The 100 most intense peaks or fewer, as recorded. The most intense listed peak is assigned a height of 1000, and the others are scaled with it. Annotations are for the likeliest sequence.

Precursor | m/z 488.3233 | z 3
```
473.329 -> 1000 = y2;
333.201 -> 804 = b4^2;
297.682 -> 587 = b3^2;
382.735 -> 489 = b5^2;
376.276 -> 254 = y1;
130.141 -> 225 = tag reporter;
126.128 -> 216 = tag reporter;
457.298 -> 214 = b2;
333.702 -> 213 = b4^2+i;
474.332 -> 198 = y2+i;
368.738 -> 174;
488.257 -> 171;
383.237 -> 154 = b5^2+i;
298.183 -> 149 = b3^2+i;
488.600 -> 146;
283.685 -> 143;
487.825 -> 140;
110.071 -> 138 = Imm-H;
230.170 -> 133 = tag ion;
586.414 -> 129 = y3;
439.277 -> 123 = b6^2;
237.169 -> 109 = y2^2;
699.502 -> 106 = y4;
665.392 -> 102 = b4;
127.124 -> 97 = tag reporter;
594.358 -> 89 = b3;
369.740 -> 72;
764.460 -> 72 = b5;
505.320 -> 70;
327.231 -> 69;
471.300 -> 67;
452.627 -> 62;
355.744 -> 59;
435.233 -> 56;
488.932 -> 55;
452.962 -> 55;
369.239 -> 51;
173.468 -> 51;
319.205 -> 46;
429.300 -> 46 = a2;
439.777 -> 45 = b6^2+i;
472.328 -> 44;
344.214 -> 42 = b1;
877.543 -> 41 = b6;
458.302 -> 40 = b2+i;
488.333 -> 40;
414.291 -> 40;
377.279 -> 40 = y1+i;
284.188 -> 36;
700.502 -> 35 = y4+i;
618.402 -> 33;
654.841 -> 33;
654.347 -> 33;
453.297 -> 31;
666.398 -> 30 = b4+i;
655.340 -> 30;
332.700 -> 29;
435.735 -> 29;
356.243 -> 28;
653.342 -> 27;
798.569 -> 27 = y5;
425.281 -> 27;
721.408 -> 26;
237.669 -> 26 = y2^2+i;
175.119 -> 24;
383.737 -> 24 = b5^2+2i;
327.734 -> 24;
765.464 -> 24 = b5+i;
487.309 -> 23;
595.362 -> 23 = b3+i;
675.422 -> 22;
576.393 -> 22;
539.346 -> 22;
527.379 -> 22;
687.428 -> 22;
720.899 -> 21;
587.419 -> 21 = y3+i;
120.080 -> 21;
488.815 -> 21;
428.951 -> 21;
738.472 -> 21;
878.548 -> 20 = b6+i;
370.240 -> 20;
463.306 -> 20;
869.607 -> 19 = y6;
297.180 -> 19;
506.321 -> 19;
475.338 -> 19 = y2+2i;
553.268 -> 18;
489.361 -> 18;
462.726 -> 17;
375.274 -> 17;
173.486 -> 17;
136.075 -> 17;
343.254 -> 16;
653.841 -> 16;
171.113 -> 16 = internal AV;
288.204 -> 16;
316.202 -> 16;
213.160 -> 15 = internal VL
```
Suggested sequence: (+229.16)-NIHAVLLPK(+229.16)
Probability: 0.99
Chemical formula: C63[13C]8H121N15[15N]2O15; Theoretical neutral mass: 1461.9437 Da; Cleavages seen: 8 of 8; Precursor neutral mass: 1461.948 Da; Termini: one end was not made by the enzyme; Order taken from the database: none

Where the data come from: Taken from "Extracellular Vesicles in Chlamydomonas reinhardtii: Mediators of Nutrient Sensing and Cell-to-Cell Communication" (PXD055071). Sample from Chlamydomonas reinhardtii. Sample conditions: material: extracellular vesicles from culture medium. The digestion used trypsin. Fragment spectra were generated by HCD and measured on Orbitrap Fusion.